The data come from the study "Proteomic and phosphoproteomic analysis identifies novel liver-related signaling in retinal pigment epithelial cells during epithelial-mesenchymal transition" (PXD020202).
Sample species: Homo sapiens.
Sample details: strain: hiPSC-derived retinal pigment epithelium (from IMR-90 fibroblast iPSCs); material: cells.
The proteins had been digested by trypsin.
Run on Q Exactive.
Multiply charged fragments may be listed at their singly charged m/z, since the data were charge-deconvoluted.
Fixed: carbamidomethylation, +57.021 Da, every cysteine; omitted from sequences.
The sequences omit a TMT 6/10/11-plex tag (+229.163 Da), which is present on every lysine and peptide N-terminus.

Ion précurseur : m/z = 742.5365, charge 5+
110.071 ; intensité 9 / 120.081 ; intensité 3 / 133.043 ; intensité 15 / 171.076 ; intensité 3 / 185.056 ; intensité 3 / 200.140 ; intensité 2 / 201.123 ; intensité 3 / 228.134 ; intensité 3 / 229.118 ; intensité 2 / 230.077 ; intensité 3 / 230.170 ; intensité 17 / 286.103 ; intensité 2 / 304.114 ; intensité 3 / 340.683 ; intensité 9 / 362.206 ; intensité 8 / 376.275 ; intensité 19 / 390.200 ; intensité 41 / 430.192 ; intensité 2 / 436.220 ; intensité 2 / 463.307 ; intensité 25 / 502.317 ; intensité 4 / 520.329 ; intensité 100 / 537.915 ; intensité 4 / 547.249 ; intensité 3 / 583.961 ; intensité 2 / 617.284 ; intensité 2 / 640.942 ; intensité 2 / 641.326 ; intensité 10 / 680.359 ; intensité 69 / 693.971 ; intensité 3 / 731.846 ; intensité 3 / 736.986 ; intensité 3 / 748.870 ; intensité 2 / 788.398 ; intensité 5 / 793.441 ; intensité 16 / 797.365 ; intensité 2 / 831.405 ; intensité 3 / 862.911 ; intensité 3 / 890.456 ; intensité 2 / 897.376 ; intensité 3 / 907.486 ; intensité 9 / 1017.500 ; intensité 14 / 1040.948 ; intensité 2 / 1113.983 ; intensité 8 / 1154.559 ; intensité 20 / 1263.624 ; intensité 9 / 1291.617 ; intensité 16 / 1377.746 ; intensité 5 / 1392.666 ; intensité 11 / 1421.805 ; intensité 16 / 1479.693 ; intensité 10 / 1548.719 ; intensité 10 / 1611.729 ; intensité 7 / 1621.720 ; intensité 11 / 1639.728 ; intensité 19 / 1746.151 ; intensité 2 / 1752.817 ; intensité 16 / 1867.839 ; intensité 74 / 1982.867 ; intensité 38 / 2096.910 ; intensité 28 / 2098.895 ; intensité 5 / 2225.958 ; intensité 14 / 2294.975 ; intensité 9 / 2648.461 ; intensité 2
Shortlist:
* CPPGFTQHHTSCIDNNECTSDINLCGSK selected as M+1 | 40%
* CPPGFTQHHTSCIDNN(deam)ECTSDINLCGSK | 35%
* CPPGFTQHHTSCIDN(deam)NECTSDINLCGSK | 15%
Source protein: Fibrillin-1 (FBN1, P35555)
Species: Homo sapiens
Neutral mass: 3707.646 Da (M+1 peak)
Interpreted peaks for the first candidate: imm H 110.071, imm F 120.081, imm C(cam) 133.043, internal IN-CO 200.140, internal ID-CO 201.123, internal IN 228.134, internal ID 229.118, internal DN 230.077, cleaved tag 230.170, internal TSD-H2O 286.103, internal TSD 304.114, y4++ 340.683, a1+ 362.206, y1+ 376.275, b1+ 390.200, internal SDIN 430.192, y2+ 463.307, y3-H2O+ 502.317, y3+ 520.329, b12+++ 547.249, b4+ 641.326, y4+ 680.359, b11-NH3++ 731.846, b5+ 788.398, y5+ 793.441, y6-NH3+ 890.456, y6+ 907.486, b7+ 1017.500, b8+ 1154.559, a9+ 1263.624, b9+ 1291.617, b10+ 1392.666, b11+ 1479.693, a12+ 1611.729, b12-H2O+ 1621.720, b12+ 1639.728, b13+ 1752.817, b14+ 1867.839